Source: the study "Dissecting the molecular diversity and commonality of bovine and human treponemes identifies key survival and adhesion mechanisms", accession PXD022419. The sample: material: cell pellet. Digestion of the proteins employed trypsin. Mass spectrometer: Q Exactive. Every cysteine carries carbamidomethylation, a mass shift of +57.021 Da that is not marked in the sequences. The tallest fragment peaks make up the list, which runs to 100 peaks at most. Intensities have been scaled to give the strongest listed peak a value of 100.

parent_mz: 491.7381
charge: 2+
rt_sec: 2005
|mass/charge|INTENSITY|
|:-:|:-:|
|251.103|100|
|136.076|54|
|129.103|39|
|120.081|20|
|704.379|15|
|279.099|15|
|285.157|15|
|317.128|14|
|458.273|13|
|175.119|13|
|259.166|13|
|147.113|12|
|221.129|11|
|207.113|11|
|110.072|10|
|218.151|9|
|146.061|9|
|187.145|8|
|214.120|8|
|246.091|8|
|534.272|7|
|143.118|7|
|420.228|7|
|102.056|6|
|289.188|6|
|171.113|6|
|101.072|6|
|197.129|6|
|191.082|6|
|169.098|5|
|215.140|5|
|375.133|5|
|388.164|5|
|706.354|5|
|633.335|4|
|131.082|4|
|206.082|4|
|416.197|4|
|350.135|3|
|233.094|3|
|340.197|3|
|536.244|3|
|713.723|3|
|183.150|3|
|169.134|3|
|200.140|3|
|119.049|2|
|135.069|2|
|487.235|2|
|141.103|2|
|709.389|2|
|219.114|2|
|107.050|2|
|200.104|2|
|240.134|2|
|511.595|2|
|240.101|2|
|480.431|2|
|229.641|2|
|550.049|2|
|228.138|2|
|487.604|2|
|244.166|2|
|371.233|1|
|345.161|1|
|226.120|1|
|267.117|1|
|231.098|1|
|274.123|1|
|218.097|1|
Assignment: DYAVNMAAK (very high, 99%)
Formula: C42H67N11O14S
Precursor error: +2.7 ppm
Cleavages seen: 7 of 8
Precursor neutral mass: 981.462 Da
Fragment matches:
129.103 → y1-H2O
136.076 → imm Y
143.118 → int(AV-CO)
147.113 → y1
171.113 → int(AV)
200.140 → y2-H2O
214.120 → int(VN)
218.097 → int(NM-CO)
218.151 → y2
246.091 → int(NM)
251.103 → a2
274.123 → int(MAA)
279.099 → b2
285.157 → int(AVN)
289.188 → y3
317.128 → int(NMA)
345.161 → int(VNM)
350.135 → b3
388.164 → int(NMAA)
416.197 → int(AVNM)
420.228 → y4
534.272 → y5
633.335 → y6
704.379 → y7